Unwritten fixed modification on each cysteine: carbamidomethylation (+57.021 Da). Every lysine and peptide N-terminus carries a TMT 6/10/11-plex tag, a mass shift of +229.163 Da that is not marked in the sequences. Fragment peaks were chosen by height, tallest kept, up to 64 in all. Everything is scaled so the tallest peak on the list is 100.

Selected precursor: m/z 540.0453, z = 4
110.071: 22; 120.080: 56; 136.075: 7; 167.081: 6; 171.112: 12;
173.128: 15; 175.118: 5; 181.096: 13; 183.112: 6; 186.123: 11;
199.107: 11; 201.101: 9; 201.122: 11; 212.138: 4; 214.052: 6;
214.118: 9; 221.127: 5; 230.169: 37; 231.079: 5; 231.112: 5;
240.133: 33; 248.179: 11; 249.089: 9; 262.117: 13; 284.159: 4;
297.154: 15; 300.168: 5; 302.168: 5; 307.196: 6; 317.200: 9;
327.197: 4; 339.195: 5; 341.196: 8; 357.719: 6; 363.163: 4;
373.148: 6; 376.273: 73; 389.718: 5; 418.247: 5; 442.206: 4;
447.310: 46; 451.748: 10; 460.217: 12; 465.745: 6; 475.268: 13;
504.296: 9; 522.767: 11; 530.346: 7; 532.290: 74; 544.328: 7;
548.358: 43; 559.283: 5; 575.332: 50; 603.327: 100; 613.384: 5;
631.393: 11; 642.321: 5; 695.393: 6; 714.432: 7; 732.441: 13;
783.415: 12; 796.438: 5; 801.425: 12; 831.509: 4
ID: STGGAPTFNVTVTM[+15.9949]TAK (very strong)
Elemental formula: C88[13C]8H159N21[15N]2O30S
Species: Mus musculus
Ions assigned:
110.071: 22 (unassigned); 120.080: 56 (imm(F)); 136.075: 7 (unassigned); 167.081: 6 (unassigned); 171.112: 12 (internal-PT-CO);
173.128: 15 (internal-VT-CO); 175.118: 5 (unassigned); 181.096: 13 (internal-PT-H2O); 183.112: 6 (internal-VT-H2O); 186.123: 11 (internal-NV-CO);
199.107: 11 (internal-PT); 201.101: 9 (unassigned); 201.122: 11 (internal-VT); 212.138: 4 (unassigned); 214.052: 6 (unassigned);
214.118: 9 (internal-NV); 221.127: 5 (unassigned); 230.169: 37 (intact tag); 231.079: 5 (internal-TM[+15.9949]-H2O); 231.112: 5 (unassigned);
240.133: 33 (unassigned); 248.179: 11 (unassigned); 249.089: 9 (internal-TM[+15.9949]); 262.117: 13 (internal-FN); 284.159: 4 (internal-TVT-H2O);
297.154: 15 (unassigned); 300.168: 5 (unassigned); 302.168: 5 (internal-TVT); 307.196: 6 (unassigned); 317.200: 9 (b1);
327.197: 4 (unassigned); 339.195: 5 (y4-H2O(2+)); 341.196: 8 (unassigned); 357.719: 6 (unassigned); 363.163: 4 (internal-TFN);
373.148: 6 (unassigned); 376.273: 73 (y1); 389.718: 5 (y5-H2O(2+)); 418.247: 5 (b2); 442.206: 4 (unassigned);
447.310: 46 (y2); 451.748: 10 (unassigned); 460.217: 12 (internal-PTFN); 465.745: 6 (unassigned); 475.268: 13 (b3);
504.296: 9 (a4); 522.767: 11 (unassigned); 530.346: 7 (y3-H2O); 532.290: 74 (b4); 544.328: 7 (unassigned);
548.358: 43 (y3); 559.283: 5 (internal-PTFNV); 575.332: 50 (a5); 603.327: 100 (b5); 613.384: 5 (unassigned);
631.393: 11 (y4-CH4SO); 642.321: 5 (unassigned); 695.393: 6 (y4); 714.432: 7 (unassigned); 732.441: 13 (y5-CH4SO);
783.415: 12 (b7-H2O); 796.438: 5 (y5); 801.425: 12 (b7); 831.509: 4 (y6-CH4SO)

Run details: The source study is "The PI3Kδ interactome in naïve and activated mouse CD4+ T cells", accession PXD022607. Biological source: Mus musculus. Sample conditions: material: CD4+ T cell blasts; extract: streptavidin affinity purification; mixed: p110δ-AviTag vs control pull-down, unstimulated vs TCR-stimulated. Proteolysis: trypsin. Instrument and fragmentation method: Q Exactive Plus, HCD.